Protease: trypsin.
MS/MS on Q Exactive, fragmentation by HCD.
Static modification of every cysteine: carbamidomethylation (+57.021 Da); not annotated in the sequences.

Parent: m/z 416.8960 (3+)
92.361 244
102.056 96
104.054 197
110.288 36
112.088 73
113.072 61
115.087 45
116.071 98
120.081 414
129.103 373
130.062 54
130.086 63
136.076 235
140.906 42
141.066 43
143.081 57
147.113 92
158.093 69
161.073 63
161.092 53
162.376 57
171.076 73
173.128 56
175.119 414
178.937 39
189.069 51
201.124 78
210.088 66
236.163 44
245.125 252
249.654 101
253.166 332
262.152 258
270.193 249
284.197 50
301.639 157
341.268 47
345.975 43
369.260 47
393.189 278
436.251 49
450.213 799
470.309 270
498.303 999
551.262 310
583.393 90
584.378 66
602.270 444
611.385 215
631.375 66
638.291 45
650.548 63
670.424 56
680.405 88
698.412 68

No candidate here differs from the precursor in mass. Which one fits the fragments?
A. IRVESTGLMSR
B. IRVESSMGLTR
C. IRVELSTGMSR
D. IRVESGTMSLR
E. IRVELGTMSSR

It is C, IRVELSTGMSR. Count of matched b and y ions: 7 for A, 5 for B, 12 for C, 5 for D and 8 for E.

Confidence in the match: 0.99
Peak annotations: 175.119 = y1 | 262.152 = y2 | 393.189 = y3 | 450.213 = y4 | 551.262 = y5 | 638.291 = y6 | 270.193 = b2 | 369.260 = b3 | 498.303 = b4 | 249.654 = b4^2 | 611.385 = b5 | 698.412 = b6 | 158.093 = y1-NH3 | 245.125 = y2-NH3 | 253.166 = b2-NH3 | 680.405 = b6-H2O | 341.268 = a3 | 470.309 = a4 | 583.393 = a5 | 670.424 = a6 | 161.073 = internal GM-CO | 173.128 = internal LS-CO | 189.069 = internal GM | 201.124 = internal LS | 102.056 = E immonium | 104.054 = M immonium | 112.088 = R-NH3 immonium